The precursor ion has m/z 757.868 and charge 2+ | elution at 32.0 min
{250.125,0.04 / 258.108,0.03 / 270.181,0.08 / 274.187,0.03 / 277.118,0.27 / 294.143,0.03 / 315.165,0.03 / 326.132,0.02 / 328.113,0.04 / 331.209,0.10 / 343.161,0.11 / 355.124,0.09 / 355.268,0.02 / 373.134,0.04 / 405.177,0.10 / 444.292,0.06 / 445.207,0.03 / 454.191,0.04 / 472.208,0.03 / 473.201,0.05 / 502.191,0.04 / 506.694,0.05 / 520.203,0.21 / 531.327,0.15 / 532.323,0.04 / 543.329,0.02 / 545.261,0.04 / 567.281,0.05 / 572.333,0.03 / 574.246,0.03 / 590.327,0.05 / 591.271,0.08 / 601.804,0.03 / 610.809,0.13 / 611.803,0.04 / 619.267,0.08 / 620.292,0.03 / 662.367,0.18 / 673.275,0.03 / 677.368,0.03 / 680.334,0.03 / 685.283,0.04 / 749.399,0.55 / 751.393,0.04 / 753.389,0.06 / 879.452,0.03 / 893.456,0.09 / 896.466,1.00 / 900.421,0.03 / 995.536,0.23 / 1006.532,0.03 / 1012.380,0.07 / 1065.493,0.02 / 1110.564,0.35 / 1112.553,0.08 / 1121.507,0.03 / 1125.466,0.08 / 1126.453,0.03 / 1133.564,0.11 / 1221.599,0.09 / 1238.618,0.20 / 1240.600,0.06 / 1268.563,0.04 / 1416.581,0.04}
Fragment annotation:
y8 896.466
y7 749.399
y10 1110.564
b2 277.118
y9 995.536
b4 520.203
y11 1238.618
y6 662.367
y5 531.327
y11-H2O++ 610.809
internal QDV 343.161
y3 331.209
b3 405.177
y11-NH3 1221.599
internal EQD-H2O 355.124
b5 619.267
internal LGV 270.181
y4 444.292
b4-H2O 502.191
internal EQD 373.134
internal EQ 258.108
y2 274.187
Rank 1: FEQDVFSMSLGVR - very high, 99%
Mods: none | Chemical formula: C67H103N17O21S | Share of listed intensity explained: 70% | Backbone bonds with an ion: 10 of 12 | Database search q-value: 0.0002 | Organism: Myxococcus xanthus | Observed mass: 1513.721 Da | Stretches of unproven order: F1-E2, V12-R13

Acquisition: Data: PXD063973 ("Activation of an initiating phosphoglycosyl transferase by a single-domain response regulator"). The origin of the sample is Myxococcus xanthus DK 1622. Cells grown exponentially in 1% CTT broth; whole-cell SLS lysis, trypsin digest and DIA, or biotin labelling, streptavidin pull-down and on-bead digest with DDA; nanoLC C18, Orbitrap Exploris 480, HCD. The sample: strain: DK1622 background; material: cells. The digest was prepared with trypsin. Spectra from Orbitrap Exploris 480, fragmentation method HCD.